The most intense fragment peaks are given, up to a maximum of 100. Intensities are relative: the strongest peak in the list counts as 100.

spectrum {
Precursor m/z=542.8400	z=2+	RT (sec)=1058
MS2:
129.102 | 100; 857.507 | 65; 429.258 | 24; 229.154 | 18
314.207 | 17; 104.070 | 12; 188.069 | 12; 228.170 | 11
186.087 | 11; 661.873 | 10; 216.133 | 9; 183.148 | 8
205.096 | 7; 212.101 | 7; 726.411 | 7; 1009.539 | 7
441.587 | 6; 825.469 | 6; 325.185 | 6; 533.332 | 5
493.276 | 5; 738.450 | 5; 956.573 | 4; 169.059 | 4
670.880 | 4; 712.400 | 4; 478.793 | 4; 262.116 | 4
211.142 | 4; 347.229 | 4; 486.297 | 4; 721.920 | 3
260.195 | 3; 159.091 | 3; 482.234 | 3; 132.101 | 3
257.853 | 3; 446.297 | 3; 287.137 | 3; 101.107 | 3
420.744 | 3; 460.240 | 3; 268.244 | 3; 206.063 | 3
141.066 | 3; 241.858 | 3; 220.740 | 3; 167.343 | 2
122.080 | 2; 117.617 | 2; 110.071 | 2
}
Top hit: KVPNLSVSKL [high]
Modified residues: none; Precursor mass error: +0.2 ppm; Backbone bonds with an ion: 7 of 9; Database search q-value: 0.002; Protein: Histone H1t (H1-6, P22492); Species: Homo sapiens; Specificity: one end was not made by the enzyme; Order taken from the database: P3-L5
Peak assignments: a1 at 101.11 | y1 at 132.10 | b2-NH3 at 211.14 | b2 at 228.17 | y2 at 260.20 | internal-PNL at 325.19 | y3 at 347.23 | y8-NH3++ at 420.74 | y8++ at 429.26 | y4 at 446.30 | y9++ at 478.79 | y5 at 533.33 | b7 at 738.45 | b8 at 825.47 | y8 at 857.51 | y9 at 956.57

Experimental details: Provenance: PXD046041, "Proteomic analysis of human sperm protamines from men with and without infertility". organism=Homo sapiens. Conditions of this sample: material: sperm; extract: acid-extracted protamines, gel bands of protamine 1 and 2. Enzyme: chymotrypsin. The experiment used Orbitrap Fusion Lumos as its mass spectrometer.